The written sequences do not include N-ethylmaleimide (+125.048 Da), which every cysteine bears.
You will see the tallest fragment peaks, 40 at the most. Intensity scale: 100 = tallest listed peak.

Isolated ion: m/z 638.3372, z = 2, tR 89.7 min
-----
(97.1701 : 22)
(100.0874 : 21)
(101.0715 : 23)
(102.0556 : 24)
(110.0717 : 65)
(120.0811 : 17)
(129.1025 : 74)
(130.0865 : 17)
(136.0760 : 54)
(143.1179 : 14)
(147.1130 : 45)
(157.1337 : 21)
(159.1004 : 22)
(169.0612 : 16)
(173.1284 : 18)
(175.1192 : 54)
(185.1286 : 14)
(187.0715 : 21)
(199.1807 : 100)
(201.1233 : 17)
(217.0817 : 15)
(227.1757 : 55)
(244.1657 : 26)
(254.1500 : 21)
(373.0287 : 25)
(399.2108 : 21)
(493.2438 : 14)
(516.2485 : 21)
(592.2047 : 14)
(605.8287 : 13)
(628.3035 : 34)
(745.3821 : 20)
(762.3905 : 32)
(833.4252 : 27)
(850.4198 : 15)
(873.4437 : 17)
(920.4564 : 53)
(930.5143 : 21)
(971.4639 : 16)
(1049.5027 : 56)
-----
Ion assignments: 175.1192 y1, 399.2108 y3, 762.3905 y6, 833.4252 y7, 920.4564 y8, 1049.5027 y9, 227.1757 b2, 516.2485 y9-H2O++, 199.1807 a2, 173.1284 int. LS-CO, 201.1233 int. LS, 217.0817 int. ES, 102.0556 imm E, 110.0717 imm H, 136.0760 imm Y
Top candidate: LLESASYLSHR, 0.99
Chemical formula: C56H90N16O18
Error: -1.6 ppm
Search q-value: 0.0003
Source protein: Possible lysine-specific histone demethylase 1 (Su(var)3-3, Q9VW97)
Position in protein: 371-381
Organism: Drosophila melanogaster

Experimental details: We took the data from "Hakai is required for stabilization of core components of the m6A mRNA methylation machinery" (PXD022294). Organism(s): Drosophila melanogaster. Conditions of this sample: strain: S2R+; material: cells; genotype: control knockdown (lacZ dsRNA). Proteins were subjected to digestion with trypsin. The peptide ions were fragmented by HCD; the mass spectrometer was Q Exactive Plus.